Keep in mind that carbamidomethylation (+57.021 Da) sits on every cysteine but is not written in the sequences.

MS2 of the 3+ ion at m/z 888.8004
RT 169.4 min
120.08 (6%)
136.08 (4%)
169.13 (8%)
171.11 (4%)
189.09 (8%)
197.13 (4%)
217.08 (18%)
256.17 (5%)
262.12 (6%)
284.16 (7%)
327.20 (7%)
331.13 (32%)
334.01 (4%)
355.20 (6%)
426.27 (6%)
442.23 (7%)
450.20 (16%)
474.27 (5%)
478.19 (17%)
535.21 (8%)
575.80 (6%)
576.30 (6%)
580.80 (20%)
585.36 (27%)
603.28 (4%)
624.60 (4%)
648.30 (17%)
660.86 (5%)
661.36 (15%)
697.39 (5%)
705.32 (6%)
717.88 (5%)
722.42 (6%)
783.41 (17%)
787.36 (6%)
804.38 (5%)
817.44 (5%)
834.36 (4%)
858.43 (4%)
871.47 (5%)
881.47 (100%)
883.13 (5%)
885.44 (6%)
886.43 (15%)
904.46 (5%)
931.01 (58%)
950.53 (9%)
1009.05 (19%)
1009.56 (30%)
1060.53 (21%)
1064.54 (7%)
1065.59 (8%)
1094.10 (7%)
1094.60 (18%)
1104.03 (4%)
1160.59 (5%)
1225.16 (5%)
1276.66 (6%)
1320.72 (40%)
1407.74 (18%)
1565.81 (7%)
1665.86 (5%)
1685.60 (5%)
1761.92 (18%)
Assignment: SENFGLGVVPVSASPSSVEVHPVLEK
Posterior probability: 99%
Calculated monoisotopic mass: 2663.3806 Da
Precursor error: -0.5 ppm
Matched intensity: 78%
Backbone bonds with an ion: 14 of 25
Protein match: YTH domain-containing family protein 3 (YTHDF3, Q7Z739)
Protein positions: 372-397
Measured neutral mass: 2663.379 Da
Peaks accounted for: 120.08 = immonium F | 169.13 = internal-VP-28 | 171.11 = internal-GL | 189.09 = a2 | 197.13 = internal-VP | 217.08 = b2 | 256.17 = internal-GVV | 262.12 = internal-NF | 284.16 = internal-PVS | 327.20 = internal-GLGV | 331.13 = b3 | 355.20 = internal-PVSA | 442.23 = internal-PVSAS | 450.20 = a4 | 478.19 = b4 | 535.21 = b5 | 585.36 = y5 | 648.30 = b6 | 660.86 = y12^2 | 705.32 = b7 | 722.42 = y6 | 783.41 = y15^2 | 787.36 = b8-17 | 804.38 = b8 | 881.47 = y17^2 | 883.13 = precursor-17^3 | 885.44 = b9-18 | 886.43 = b9-17 | 931.01 = y18^2 | 950.53 = y8 | 1009.05 = y20^2 | 1009.56 = y20^2 isotope | 1065.59 = y21^2 | 1094.10 = y22^2 | 1094.60 = y22^2 isotope | 1320.72 = y12 | 1407.74 = y13 | 1565.81 = y15 | 1761.92 = y17

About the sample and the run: The sample originates from Homo sapiens. Conditions of this sample: material: cells; strain: 143B.TK- and its rho0 derivative (mixed); method: SILAC labelling, Q Exactive; silac mix: rho0 cells versus parental 143B.TK- cells. The technique used to fragment the peptides was HCD.